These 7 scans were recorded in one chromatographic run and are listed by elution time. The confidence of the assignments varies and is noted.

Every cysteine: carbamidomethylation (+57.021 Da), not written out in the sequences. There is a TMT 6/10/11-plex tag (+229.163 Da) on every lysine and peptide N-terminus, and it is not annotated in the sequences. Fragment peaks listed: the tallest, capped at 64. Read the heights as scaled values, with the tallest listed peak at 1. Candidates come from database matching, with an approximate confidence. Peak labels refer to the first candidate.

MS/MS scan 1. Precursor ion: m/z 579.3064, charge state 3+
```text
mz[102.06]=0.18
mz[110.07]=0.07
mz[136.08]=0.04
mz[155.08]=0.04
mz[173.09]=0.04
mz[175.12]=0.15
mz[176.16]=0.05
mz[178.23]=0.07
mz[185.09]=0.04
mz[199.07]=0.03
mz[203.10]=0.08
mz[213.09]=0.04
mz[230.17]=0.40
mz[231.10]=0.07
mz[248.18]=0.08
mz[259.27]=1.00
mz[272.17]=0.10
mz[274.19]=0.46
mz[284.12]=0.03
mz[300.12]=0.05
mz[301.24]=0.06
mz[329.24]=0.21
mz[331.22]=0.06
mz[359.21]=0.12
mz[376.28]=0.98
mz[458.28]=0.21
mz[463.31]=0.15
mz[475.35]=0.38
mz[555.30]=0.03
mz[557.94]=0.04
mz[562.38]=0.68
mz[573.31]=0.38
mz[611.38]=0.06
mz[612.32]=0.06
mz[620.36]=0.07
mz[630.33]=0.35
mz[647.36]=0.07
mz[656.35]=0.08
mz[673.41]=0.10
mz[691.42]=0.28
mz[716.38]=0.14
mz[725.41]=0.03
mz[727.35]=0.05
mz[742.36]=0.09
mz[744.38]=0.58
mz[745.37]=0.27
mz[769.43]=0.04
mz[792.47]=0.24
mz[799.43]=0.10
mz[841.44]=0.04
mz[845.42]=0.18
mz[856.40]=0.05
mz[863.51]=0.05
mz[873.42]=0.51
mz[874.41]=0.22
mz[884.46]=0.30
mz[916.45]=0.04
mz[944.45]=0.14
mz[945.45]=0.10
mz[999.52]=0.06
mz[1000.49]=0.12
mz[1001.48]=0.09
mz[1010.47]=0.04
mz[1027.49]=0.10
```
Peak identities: 376.28 [y1 +K] | 475.35 [y2 +V] | 562.38 [y3 +S] | 691.42 [y4 +E] | 792.47 [y5 +T] | 863.51 [y6 +A] | 329.24 [b1 +V] | 458.28 [b2 +E] | 573.31 [b3 +N(deam)] | 630.33 [b4 +G] | 744.38 [b5 +N] | 873.42 [b6 +E] | 944.45 [b7 +A] | 673.41 [y4-H2O] | 555.30 [b3-H2O] | 612.32 [b4-H2O] | 727.35 [b5-NH3] | 856.40 [b6-NH3] | 1027.49 [b8-H2O] | 301.24 [a1] | 716.38 [a5] | 845.42 [a6] | 155.08 [int AT-H2O] | 173.09 [int AT] | 203.10 [int TE-CO] | 213.09 [int TE-H2O] | 231.10 [int TE] | 102.06 [immonium E] | 230.17 [whole tag]
Peptide candidates: {"VEN(deam)GNEATESVK": "confident"}

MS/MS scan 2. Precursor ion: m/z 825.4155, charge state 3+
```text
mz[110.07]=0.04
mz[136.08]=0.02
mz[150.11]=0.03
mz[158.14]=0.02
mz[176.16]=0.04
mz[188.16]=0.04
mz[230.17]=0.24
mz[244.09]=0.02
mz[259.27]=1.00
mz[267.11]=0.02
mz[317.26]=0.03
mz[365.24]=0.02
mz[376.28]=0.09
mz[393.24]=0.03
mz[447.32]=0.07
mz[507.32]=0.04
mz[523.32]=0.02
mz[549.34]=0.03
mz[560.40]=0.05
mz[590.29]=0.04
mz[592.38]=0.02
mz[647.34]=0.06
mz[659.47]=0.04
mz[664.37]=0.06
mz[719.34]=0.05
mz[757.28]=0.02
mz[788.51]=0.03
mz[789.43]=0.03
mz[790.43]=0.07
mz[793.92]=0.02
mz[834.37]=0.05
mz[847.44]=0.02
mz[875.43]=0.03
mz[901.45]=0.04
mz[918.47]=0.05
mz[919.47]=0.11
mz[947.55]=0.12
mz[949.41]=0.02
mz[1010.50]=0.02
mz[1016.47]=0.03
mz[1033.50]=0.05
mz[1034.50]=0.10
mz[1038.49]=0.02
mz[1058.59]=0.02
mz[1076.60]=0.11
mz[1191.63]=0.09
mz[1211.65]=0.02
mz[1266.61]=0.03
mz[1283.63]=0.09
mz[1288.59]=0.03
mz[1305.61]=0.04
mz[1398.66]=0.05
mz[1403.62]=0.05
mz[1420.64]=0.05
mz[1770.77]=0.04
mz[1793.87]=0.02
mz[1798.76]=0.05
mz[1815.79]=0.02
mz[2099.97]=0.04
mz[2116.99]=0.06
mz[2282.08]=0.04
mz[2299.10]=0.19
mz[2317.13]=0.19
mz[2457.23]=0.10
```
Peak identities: 376.28 [y1 +K] | 447.32 [y2 +A] | 560.40 [y3 +I] | 659.47 [y4 +V] | 947.55 [y6 +HE(na)] | 1076.60 [y7 +E] | 1191.63 [y8 +D] | 393.24 [b1 +Y] | 549.34 [b2 +R] | 664.37 [b3 +D] | 1283.63 [b8] | 1398.66 [b9 +D] | 1815.79 [b12 +EHE(na)] | 1058.59 [y7-H2O] | 1793.87 [y13-NH3] | 647.34 [b3-NH3] | 875.43 [b5-NH3] | 1038.49 [b6-NH3] | 1266.61 [b8-NH3] | 1798.76 [b12-NH3] | 949.41 [b13-NH3^2] | 365.24 [a1] | 110.07 [immonium H] | 136.08 [immonium Y] | 230.17 [whole tag]
Peptide candidates: {"YRDNNYLDDEHEVIAK with a sodium ion in place of a proton (+21.982 Da); the site is not settled": "probable"}

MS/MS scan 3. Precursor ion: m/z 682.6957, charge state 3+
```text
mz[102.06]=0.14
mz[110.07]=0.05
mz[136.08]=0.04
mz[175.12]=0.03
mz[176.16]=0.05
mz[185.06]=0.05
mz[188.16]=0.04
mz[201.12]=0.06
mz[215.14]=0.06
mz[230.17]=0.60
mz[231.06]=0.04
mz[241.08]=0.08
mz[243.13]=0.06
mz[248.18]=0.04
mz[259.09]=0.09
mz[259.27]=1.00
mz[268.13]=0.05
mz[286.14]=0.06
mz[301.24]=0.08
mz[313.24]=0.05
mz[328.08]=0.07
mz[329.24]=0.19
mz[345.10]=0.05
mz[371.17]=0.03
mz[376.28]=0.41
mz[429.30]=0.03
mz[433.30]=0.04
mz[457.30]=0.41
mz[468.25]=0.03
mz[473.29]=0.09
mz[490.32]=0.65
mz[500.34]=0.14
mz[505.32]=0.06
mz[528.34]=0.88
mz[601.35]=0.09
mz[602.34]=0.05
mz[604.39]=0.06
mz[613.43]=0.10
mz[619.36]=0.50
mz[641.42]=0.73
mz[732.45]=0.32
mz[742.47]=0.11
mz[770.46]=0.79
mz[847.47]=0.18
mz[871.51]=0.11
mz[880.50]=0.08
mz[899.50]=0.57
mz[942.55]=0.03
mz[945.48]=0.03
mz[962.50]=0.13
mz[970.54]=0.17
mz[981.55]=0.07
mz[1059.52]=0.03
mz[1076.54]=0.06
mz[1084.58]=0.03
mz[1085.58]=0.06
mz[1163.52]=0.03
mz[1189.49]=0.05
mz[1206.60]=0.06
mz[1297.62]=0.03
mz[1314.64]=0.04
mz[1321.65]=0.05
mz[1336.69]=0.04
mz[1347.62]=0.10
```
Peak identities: 376.28 [y1 +K] | 490.32 [y2 +N] | 619.36 [y3 +E] | 732.45 [y4 +L] | 847.47 [y5 +D] | 962.50 [y6 +N(deam)] | 1076.54 [y7 +N] | 329.24 [b1 +V] | 457.30 [b2 +Q] | 528.34 [b3 +A] | 641.42 [b4 +L] | 770.46 [b5 +E] | 899.50 [b6 +E] | 970.54 [b7 +A] | 1084.58 [b8 +N] | 1314.64 [b10 +N(deam)D] | 473.29 [y2-NH3] | 601.35 [y3-H2O] | 945.48 [y6-NH3] | 1059.52 [y7-NH3] | 1297.62 [b10-NH3] | 301.24 [a1] | 429.30 [a2] | 500.34 [a3] | 613.43 [a4] | 742.47 [a5] | 871.51 [a6] | 942.55 [a7] | 215.14 [int LE-CO] | 231.06 [int N(deam)D] | 241.08 [int EE-H2O] | 243.13 [int LE] | 259.09 [int EE] | 345.10 [int NN(deam)D] | 102.06 [immonium E] | 230.17 [whole tag]
Peptide candidates: {"VQALEEANN(deam)DLENK": "confident"}

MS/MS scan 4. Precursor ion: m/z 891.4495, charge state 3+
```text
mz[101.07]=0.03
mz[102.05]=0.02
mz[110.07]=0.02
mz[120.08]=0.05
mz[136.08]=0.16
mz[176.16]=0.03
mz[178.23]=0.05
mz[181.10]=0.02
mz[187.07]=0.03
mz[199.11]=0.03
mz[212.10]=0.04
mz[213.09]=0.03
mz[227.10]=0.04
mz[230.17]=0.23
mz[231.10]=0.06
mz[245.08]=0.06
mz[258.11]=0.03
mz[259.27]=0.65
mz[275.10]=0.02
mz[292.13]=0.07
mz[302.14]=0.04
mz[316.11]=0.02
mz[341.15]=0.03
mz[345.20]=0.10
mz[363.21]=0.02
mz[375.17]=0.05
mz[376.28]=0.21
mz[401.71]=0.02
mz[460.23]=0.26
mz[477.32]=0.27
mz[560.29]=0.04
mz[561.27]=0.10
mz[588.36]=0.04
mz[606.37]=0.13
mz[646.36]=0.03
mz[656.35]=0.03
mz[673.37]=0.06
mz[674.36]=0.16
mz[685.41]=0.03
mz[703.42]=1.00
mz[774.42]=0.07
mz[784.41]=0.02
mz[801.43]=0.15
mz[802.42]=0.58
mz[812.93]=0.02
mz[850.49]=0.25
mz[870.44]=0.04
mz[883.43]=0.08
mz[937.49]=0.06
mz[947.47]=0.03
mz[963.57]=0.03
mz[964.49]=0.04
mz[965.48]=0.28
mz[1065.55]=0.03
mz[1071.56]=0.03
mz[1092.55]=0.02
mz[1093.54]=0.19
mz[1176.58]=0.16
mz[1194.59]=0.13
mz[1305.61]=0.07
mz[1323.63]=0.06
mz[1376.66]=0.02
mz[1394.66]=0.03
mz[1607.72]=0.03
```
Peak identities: 376.28 [y1 +K] | 477.32 [y2 +T] | 606.37 [y3 +E] | 703.42 [y4 +P] | 850.49 [y5 +F] | 963.57 [y6 +L] | 345.20 [b1 +D] | 460.23 [b2 +N(deam)] | 561.27 [b3 +T] | 674.36 [b4 +L] | 802.42 [b5 +Q] | 965.48 [b6 +Y] | 1093.54 [b7 +Q] | 1194.59 [b8 +T] | 1323.63 [b9 +E] | 1394.66 [b10 +A] | 588.36 [y3-H2O] | 685.41 [y4-H2O] | 656.35 [b4-H2O] | 784.41 [b5-H2O] | 947.47 [b6-H2O] | 1176.58 [b8-H2O] | 1305.61 [b9-H2O] | 1376.66 [b10-H2O] | 646.36 [a4] | 774.42 [a5] | 937.49 [a6] | 1065.55 [a7] | 187.07 [int AD] | 199.11 [int PE-CO] | 213.09 [int TE-H2O] | 227.10 [int PE] | 231.10 [int TE] | 245.08 [int DE] | 258.11 [int AAD] | 292.13 [int QY] | 302.14 [int TEA] | 316.11 [int ADE] | 101.07 [immonium Q] | 102.05 [immonium E] | 120.08 [immonium F] | 136.08 [immonium Y] | 230.17 [whole tag]
Peptide candidates: {"DN(deam)TLQYQTEAADELFPETK": "confident"}

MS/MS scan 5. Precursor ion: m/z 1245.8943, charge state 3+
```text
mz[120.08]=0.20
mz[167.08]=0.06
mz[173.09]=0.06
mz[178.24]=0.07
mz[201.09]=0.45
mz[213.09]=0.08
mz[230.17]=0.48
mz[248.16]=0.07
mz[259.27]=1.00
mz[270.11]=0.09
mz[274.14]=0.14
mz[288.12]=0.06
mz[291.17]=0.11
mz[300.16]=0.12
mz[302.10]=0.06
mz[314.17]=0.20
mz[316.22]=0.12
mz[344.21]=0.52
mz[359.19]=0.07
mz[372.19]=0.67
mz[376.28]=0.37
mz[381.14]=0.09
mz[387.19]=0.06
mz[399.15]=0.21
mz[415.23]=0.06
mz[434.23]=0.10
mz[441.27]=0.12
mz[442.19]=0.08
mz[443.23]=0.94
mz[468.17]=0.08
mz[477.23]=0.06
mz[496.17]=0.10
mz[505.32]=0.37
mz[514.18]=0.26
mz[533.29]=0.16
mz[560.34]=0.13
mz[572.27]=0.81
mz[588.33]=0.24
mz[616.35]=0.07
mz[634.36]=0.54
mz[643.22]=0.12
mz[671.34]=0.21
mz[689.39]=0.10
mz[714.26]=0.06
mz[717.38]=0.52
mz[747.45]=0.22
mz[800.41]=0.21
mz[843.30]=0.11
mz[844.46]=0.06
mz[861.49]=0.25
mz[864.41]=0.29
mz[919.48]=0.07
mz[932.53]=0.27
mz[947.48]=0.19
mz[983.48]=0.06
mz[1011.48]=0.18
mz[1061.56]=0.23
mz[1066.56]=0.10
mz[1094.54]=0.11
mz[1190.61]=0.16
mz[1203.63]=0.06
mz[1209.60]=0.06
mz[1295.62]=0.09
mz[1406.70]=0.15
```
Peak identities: 376.28 [y1 +K] | 505.32 [y2 +E] | 634.36 [y3 +E] | 747.45 [y4 +I] | 861.49 [y5 +N] | 932.53 [y6 +A] | 1061.56 [y7 +E] | 1190.61 [y8 +E] | 344.21 [b1 +N] | 441.27 [b2 +P] | 588.33 [b3 +F] | 717.38 [b4 +E] | 864.41 [b5 +M(ox)] | 1011.48 [b6 +F] | 616.35 [y3-H2O] | 844.46 [y5-NH3] | 800.41 [b5-CH4SO] | 947.48 [b6-CH4SO] | 1094.54 [b7-CH4SO] | 1295.62 [b10-CH4SO] | 316.22 [a1] | 560.34 [a3] | 689.39 [a4] | 983.48 [a6] | 270.11 [int AES-H2O] | 288.12 [int AES] | 302.10 [int GED] | 120.08 [immonium F] | 230.17 [whole tag]
Peptide candidates: {"NPFEM(ox)FFGGSQPNGEDEAESQ(deam)EEANIEEK with an M+1 precursor": "possible", "NPFEM(ox)FFGGSQPN(deam)GEDEAESQ(deam)EEANIEEK": "unlikely", "NPFEM(ox)FFGGSQ(deam)PNGEDEAESQEEANIEEK with an M+1 precursor": "unlikely"}

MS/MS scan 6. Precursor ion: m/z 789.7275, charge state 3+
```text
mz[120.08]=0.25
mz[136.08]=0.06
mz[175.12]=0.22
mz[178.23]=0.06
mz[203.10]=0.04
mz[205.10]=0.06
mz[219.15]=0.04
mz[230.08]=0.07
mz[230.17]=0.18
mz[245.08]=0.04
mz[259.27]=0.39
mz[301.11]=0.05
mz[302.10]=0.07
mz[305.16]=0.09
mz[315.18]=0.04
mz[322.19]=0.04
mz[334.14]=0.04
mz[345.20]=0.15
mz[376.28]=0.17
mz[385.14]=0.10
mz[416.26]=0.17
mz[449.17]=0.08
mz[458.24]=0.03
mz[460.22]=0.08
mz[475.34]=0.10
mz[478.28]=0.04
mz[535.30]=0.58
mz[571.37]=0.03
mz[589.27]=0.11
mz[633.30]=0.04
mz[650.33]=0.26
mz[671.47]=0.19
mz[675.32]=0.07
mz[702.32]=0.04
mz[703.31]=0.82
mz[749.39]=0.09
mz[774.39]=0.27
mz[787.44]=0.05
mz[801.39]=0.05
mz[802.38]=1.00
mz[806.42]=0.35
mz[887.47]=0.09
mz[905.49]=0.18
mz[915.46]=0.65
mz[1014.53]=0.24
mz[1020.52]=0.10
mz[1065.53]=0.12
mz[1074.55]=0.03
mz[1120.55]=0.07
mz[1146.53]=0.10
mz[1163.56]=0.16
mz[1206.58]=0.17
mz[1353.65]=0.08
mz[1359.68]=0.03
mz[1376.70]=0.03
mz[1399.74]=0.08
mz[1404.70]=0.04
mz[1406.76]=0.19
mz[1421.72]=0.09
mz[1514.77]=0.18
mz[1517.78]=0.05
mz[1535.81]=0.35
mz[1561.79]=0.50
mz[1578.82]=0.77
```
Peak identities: 175.12 [y1 +R] | 322.19 [y2 +F] | 478.28 [y4 +GV] | 535.30 [y5 +G] | 650.33 [y6 +N(deam)] | 749.39 [y7 +V] | 806.42 [y8 +G] | 905.49 [y9 +V] | 1020.52 [y10 +D] | 1206.58 [y12 +GE] | 1353.65 [y13 +F] | 345.20 [b1 +N(deam)] | 460.22 [b2 +D] | 589.27 [b3 +E] | 703.31 [b4 +N] | 802.38 [b5 +V] | 915.46 [b6 +L] | 1014.53 [b7 +V] | 305.16 [y2-NH3] | 633.30 [y6-NH3] | 675.32 [a4] | 774.39 [a5] | 887.47 [a6] | 205.10 [int FG] | 230.08 [int N(deam)GG] | 245.08 [int DE] | 302.10 [int GED] | 334.14 [int FGE] | 449.17 [int FGED] | 120.08 [immonium F] | 230.17 [whole tag]
Peptide candidates: {"N(deam)DENVLVFGEDVGVN(deam)GGVFR": "confident"}

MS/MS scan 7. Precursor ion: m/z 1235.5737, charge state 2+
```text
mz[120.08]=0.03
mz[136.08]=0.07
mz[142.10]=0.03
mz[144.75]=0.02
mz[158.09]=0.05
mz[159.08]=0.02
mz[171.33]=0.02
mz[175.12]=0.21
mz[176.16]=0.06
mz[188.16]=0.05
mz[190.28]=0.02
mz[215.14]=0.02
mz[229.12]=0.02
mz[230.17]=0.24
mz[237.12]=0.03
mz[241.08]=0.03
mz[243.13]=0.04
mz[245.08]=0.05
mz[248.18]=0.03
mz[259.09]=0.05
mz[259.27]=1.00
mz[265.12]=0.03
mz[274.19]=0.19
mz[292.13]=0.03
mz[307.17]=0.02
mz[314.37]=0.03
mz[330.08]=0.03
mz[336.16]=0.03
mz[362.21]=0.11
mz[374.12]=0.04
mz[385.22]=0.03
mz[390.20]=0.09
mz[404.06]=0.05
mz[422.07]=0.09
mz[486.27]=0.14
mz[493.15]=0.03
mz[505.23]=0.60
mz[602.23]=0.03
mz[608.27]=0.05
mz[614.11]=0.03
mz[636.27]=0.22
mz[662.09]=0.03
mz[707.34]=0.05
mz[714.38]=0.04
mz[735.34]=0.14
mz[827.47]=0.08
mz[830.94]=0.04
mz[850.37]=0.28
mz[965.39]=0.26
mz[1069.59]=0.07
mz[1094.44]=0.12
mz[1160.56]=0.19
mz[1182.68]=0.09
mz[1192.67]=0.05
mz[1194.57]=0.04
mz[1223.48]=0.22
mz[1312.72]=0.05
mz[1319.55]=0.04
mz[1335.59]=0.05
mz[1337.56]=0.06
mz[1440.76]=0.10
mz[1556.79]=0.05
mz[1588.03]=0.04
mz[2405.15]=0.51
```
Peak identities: 175.12 [y1 +R] | 274.19 [y2 +V] | 390.20 [b1 +C] | 505.23 [b2 +D] | 636.27 [b3 +M] | 735.34 [b4 +V] | 850.37 [b5 +D] | 965.39 [b6 +D] | 1094.44 [b7 +E] | 1223.48 [b8 +E] | 158.09 [y1-NH3] | 385.22 [y3-H2O] | 486.27 [y4-CH4SO] | 714.38 [y6-CH4SO] | 827.47 [y7-CH4SO] | 1069.59 [y9-CH4SO] | 1182.68 [y10-CH4SO] | 1440.76 [y12-CH4SO] | 362.21 [a1] | 608.27 [a3] | 707.34 [a4] | 374.12 [int DEE] | 230.17 [whole tag]
Peptide candidates: {"CDMVDDEELLELVEM(ox)EVR with an M+1 precursor": "confident"}

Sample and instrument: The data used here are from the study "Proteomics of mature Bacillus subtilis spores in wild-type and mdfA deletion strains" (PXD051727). The analysed material came from Bacillus subtilis PY79. The study asks how metabolic differentiation during sporulation, which depends on the mdfA (yjbA) gene, affects the proteome of mature Bacillus subtilis spores. Wild-type and mdfA deletion spores were labelled with two TMT10plex tags (129C and 130N), combined, and split into eight high-pH reversed-phase fractions. Digestion: trypsin. The peptides were measured on Orbitrap Fusion.